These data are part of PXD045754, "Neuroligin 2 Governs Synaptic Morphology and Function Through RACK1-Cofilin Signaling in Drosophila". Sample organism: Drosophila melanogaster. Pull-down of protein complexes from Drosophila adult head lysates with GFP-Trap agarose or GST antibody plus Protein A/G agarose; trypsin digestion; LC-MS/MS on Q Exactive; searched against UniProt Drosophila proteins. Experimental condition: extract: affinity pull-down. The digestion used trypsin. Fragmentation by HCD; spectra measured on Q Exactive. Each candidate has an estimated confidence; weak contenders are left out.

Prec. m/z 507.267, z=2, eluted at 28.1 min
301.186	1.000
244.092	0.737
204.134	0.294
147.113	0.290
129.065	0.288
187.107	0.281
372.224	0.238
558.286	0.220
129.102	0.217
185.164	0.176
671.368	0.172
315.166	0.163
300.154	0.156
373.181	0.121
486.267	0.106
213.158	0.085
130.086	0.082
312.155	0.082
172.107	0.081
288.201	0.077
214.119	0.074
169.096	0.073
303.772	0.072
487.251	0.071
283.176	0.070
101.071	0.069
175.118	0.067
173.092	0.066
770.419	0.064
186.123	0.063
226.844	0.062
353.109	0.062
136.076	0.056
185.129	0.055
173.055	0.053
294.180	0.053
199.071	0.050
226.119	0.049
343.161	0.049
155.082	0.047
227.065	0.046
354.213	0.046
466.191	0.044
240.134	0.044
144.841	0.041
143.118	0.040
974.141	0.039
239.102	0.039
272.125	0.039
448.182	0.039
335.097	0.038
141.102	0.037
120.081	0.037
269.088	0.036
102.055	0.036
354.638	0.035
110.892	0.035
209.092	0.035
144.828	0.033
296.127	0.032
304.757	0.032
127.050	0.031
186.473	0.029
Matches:
1. AGDVLADAPGK	99%
Modified residues: none; Calculated monoisotopic mass: 1012.5189 Da; Bonds covered: 9 of 10; Observed mass: 1012.519 Da; Stretches of unproven order: A1-G2
Peak assignments: a2 = 101.071 | b2 = 129.065 | y1-H2O = 129.102 | y1-NH3 = 130.086 | internal AP-CO = 141.102 | y1 = 147.113 | internal PG = 155.082 | internal AP = 169.096 | internal GD = 173.055 | internal LA = 185.129 | internal VL-CO = 185.164 | y2-H2O = 186.123 | y2-NH3 = 187.107 | y2 = 204.134 | internal VL = 213.158 | internal APG = 226.119 | b3 = 244.092 | internal GDV = 272.125 | y3-H2O = 283.176 | internal LAD = 300.154 | y3 = 301.186 | a4 = 315.166 | b4 = 343.161 | y4-H2O = 354.213 | y4 = 372.224 | y5 = 487.251 | y6 = 558.286 | y7 = 671.368